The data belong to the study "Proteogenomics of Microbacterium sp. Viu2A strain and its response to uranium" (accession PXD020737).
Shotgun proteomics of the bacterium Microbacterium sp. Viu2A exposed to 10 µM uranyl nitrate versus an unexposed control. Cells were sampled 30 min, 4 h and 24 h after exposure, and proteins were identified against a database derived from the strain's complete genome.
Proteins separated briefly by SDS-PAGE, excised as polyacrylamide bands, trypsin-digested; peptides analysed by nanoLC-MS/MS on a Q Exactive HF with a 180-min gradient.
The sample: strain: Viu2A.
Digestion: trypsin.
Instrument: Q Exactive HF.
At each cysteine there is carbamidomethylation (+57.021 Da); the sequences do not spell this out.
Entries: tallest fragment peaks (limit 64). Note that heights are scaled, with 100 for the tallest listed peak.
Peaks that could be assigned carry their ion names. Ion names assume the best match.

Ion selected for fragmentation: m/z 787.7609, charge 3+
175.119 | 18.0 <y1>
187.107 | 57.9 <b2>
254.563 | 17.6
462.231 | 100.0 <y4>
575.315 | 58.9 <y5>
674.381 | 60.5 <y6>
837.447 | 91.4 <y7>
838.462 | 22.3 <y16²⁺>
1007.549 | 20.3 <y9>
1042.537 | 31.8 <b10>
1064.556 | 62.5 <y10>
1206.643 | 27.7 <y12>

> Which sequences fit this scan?
SVVAEEAEKVIAAGGLYVLGTER (confidence 0.99)

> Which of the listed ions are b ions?
b2 and b10.

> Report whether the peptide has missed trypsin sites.
Yes; the enzyme missed 1, after K9.